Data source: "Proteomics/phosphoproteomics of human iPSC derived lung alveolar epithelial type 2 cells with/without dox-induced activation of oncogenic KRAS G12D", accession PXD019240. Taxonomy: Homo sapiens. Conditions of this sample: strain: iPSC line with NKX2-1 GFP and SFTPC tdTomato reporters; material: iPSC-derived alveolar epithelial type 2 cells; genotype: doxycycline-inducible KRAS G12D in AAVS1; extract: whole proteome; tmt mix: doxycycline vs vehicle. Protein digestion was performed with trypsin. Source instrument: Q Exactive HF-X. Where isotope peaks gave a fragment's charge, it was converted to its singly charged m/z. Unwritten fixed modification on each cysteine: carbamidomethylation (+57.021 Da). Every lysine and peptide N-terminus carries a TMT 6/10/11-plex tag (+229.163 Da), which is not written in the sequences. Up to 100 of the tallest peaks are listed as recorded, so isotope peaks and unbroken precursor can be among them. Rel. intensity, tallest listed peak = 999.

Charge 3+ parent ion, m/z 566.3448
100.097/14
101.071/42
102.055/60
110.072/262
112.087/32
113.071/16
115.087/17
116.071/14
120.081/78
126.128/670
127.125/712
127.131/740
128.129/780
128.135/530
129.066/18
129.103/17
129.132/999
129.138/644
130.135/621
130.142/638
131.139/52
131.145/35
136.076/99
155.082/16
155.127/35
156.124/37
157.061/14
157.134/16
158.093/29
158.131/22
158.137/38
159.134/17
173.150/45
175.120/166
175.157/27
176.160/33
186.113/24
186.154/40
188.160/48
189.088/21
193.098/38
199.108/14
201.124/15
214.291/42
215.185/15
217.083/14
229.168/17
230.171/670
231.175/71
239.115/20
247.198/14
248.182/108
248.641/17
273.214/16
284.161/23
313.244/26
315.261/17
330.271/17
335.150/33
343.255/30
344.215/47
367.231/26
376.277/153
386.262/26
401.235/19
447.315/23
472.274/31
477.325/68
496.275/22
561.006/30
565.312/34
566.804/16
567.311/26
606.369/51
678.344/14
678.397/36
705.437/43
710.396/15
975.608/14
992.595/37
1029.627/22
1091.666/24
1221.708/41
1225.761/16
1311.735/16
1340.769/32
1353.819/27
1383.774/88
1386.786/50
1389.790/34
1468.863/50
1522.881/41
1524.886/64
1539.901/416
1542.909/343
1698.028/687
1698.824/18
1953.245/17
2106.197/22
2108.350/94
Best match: NGAYKVETK
Confidence: probable
Molecular formula: C68[13C]12H132N15[15N]3O21
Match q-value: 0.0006
Protein's organism: Homo sapiens
Peak assignments:
immonium E: 102.055
tag reporter: 126.128
tag reporter: 127.125
tag reporter: 127.131
tag reporter: 128.129
tag reporter: 128.135
tag reporter: 129.132
tag reporter: 129.138
tag reporter: 130.135
tag reporter: 130.142
tag reporter: 131.139
tag reporter: 131.145
immonium Y: 136.076
whole tag: 230.171
whole tag M+1: 231.175
b1: 344.215
y1: 376.277
b2: 401.235
b3: 472.274
y2: 477.325
y3: 606.369
y4: 705.437
b5: 992.595
b6: 1091.666
y6: 1225.761
y8: 1353.819